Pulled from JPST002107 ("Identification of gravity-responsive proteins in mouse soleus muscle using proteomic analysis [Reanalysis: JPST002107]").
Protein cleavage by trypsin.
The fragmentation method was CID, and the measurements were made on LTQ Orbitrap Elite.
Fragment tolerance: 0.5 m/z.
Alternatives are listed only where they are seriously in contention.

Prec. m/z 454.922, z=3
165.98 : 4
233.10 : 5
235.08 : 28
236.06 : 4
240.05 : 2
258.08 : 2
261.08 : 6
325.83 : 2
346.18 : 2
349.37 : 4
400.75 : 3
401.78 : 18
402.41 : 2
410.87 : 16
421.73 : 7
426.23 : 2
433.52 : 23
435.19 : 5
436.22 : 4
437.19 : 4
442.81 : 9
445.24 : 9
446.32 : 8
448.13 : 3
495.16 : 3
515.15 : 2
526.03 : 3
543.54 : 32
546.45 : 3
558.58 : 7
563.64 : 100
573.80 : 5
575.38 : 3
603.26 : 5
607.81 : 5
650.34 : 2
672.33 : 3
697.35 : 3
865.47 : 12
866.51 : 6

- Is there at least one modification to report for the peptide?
  Nope.

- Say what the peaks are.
  y(5) 563.64, y(7)^2+ 410.87, y(10)^2+ 603.26, b(5) 543.54, y(7)-H2O^2+ 401.78

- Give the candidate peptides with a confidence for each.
  SALRDEKGALFR
Reliability: secure